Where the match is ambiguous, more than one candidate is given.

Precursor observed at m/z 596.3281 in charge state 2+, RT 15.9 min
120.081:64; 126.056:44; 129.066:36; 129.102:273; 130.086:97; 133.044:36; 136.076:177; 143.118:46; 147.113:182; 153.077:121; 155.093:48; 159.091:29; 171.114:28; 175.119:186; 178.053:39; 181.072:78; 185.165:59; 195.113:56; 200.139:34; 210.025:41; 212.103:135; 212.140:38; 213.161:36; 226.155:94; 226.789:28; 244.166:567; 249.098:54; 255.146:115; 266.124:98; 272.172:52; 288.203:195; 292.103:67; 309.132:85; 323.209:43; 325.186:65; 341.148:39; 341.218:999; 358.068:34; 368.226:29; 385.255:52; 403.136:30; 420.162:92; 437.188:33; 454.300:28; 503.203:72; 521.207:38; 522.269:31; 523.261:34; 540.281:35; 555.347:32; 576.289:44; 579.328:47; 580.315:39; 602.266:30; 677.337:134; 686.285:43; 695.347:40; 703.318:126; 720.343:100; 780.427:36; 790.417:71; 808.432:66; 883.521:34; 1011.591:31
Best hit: [Carbamyl]-HQQTVTIPPK (0.90)
Mass error: +0.7 ppm
Cleavages seen: 8 of 9
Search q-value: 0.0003
Fragment matches: 129.102 (y1-H2O), 130.086 (y1-NH3), 147.113 (y1), 153.077 (a1), 181.072 (b1), 195.113 (PP internal), 226.155 (y2-H2O), 244.166 (y2), 292.103 (b2-NH3), 309.132 (b2), 323.209 (y3-H2O), 341.218 (y3), 420.162 (b3-NH3), 437.188 (b3), 454.300 (y4), 521.207 (b4-NH3), 555.347 (y5), 720.343 (b6-H2O), 883.521 (y8), 1011.591 (y9)

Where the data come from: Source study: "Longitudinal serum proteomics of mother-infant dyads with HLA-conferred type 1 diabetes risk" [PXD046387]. The sample derives from Homo sapiens. The sample: material: serum; clinical group: HLA-conferred type 1 diabetes risk; time: time of delivery. Protease: trypsin. Acquisition: HCD on Q Exactive HF.